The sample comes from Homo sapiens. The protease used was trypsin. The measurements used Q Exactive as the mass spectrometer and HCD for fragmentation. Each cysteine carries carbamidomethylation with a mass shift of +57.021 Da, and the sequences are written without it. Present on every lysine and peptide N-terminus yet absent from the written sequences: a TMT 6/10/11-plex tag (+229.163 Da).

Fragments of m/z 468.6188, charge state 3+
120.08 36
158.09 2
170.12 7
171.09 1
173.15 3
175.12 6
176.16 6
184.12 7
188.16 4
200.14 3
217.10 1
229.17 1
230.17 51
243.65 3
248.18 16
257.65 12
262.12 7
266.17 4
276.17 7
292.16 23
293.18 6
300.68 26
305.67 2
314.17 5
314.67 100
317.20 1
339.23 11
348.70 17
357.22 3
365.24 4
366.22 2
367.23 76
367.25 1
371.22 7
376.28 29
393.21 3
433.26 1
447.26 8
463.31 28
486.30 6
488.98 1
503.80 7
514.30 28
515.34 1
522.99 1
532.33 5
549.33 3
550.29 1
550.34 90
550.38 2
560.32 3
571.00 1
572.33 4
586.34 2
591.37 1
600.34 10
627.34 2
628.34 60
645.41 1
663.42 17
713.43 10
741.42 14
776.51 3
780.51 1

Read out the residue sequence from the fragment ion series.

For the precursor at m/z 468.6188 in charge state 3+, the neutral mass is 1402.835 Da.

From the C-terminus, the y series, with water plus one proton (19.018) as its origin:
y1 376.28: +357.26 = K(+229.16)
y2 463.31: +87.03 = S
y3 550.34: +87.03 = S
y4 663.42: +113.08 = L/I
y5 776.51: +113.09 = L/I
Subtract the last y ion from the whole peptide (MH+): 627.33 = a stretch of undetermined residues

b series, N-terminal end first, starting from the mass of a proton (1.007):
b1 367.23: +366.22 = H with the terminal +229.16
b2 514.30: +147.07 = F
b3 628.34: +114.04 = N
b4 741.42: +113.08 = L/I

For the matched peptide, HFNLLSSK, the calculated mass is 1402.834 Da. The ladders do not distinguish L from I.

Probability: 99%
Assignments: 376.28 y1 | 463.31 y2 | 550.34 y3 | 663.42 y4 | 776.51 y5 | 367.23 b1 | 184.12 b1(2+) | 514.30 b2 | 257.65 b2(2+) | 628.34 b3 | 314.67 b3(2+) | 741.42 b4 | 371.22 b4(2+) | 532.33 y3-18 | 645.41 y4-18 | 305.67 b3-18(2+) | 339.23 a1 | 486.30 a2 | 600.34 a3 | 713.43 a4 | 262.12 int FN | 120.08 imm(F) | 230.17 intact tag